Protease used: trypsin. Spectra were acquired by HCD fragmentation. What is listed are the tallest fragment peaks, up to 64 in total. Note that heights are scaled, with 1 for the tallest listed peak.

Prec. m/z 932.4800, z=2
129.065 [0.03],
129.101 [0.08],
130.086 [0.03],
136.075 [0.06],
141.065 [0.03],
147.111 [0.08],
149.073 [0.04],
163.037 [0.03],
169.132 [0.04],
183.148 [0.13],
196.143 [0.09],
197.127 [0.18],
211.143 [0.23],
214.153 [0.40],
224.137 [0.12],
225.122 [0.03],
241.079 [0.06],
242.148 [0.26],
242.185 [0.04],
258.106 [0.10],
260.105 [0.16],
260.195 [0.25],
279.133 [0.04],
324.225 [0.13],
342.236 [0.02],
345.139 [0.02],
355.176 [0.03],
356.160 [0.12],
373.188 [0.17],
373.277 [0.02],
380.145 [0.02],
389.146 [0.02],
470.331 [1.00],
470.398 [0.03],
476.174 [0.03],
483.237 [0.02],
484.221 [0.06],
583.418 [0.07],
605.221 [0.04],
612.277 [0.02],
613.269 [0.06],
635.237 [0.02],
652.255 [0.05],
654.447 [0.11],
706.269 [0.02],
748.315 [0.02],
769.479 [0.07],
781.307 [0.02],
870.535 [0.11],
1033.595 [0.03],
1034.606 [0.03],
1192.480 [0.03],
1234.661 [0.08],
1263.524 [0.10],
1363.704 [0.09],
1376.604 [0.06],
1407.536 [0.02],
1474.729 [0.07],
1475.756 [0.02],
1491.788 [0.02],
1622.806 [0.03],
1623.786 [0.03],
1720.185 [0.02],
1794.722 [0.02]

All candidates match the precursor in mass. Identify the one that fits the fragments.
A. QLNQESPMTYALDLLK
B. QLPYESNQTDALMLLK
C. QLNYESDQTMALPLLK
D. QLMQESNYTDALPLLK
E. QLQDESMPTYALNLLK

D

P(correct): 99%
Labelled peaks:
- y1, 147.111
- y2, 260.195
- y3, 373.277
- y4, 470.331
- y5, 583.418
- y6, 654.447
- y7, 769.479
- y8, 870.535
- y9, 1033.595
- y11, 1234.661
- y12, 1363.704
- y13, 1491.788
- y14, 1622.806
- b2, 242.148
- b3, 373.188
- y1-18, 129.101
- y1-17, 130.086
- y2-18, 242.185
- y13-17, 1474.729
- b2-18, 224.137
- b2-17, 225.122
- b3-18, 355.176
- b3-17, 356.160
- b4-18, 483.237
- b4-17, 484.221
- b5-18, 612.277
- b5-17, 613.269
- b10-18, 1192.480
- b11-18, 1263.524
- b12-18, 1376.604
- a2, 214.153
- int LP-28, 183.148
- int LP, 211.143
- int QE, 258.106
- int MQ, 260.105
- int LPL, 324.225
- int QES, 345.139
- int YTD, 380.145
- int MQE, 389.146
- imm(Y), 136.075
- y9 isotope, 1034.606